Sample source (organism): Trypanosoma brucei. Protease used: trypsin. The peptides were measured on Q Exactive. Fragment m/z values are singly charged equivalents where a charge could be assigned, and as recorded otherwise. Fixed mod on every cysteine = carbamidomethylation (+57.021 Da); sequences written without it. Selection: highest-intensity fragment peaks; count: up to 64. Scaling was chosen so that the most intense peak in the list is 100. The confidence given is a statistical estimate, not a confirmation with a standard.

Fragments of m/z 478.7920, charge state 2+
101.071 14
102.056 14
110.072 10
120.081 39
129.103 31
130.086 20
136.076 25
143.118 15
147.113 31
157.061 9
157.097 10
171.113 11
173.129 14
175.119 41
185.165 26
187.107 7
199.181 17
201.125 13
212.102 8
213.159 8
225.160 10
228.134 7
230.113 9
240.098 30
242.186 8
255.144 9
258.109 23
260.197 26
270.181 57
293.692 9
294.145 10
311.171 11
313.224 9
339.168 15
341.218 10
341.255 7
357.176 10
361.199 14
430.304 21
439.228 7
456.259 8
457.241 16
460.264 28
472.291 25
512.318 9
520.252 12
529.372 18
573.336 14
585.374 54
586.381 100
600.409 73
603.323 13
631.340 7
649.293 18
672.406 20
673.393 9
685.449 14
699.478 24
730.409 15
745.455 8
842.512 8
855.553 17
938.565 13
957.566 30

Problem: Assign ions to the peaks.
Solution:
101.07 → immonium Q
129.10 → y1-H2O
130.09 → y1-NH3
147.11 → y1
157.06 → b1
228.13 → int(AVG)
230.11 → a2
240.10 → b2-H2O
242.19 → y2-H2O
258.11 → b2
260.20 → y2
270.18 → int(VAV)
339.17 → b3-H2O
341.22 → int(AVGI)
357.18 → b3
430.30 → y4
529.37 → y5
600.41 → y6
699.48 → y7

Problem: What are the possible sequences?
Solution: (fo)-QTVAVGIIK, 0.85

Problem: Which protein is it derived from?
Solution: Elongation factor 1-alpha 1 (TEF1, P86934), residues 419 to 427; it is shared, with other genes numbering 1.

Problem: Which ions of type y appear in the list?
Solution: y1, y2, y4, y5, y6 and y7.